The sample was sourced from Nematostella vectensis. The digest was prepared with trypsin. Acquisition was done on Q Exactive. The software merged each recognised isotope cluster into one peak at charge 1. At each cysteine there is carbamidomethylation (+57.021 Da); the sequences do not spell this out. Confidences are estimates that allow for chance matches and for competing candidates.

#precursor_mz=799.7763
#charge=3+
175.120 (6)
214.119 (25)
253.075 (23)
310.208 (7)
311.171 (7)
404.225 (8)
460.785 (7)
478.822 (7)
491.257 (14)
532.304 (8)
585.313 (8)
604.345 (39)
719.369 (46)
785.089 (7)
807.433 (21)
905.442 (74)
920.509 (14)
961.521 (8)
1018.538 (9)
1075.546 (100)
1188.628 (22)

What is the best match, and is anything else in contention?
VNPVLATASLSGVLGLWDLSTQR
Certainty: 99%

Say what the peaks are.
y(1) 175.120
b(2) 214.119
b(3) 311.171
y(3) 404.225
y(4) 491.257
y(5) 604.345
y(6) 719.369
y(15)-18(2+) 807.433
y(7) 905.442
y(8) 1018.538
y(9) 1075.546
y(10) 1188.628

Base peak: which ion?
m/z: 1075.546 | Ion: y(9) | Description: the last 9 residues (GLWDLSTQR), charge 1+

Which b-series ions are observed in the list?
b2 and b3.

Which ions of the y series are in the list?
y1, y3, y4, y5, y6, y7, y8, y9 and y10.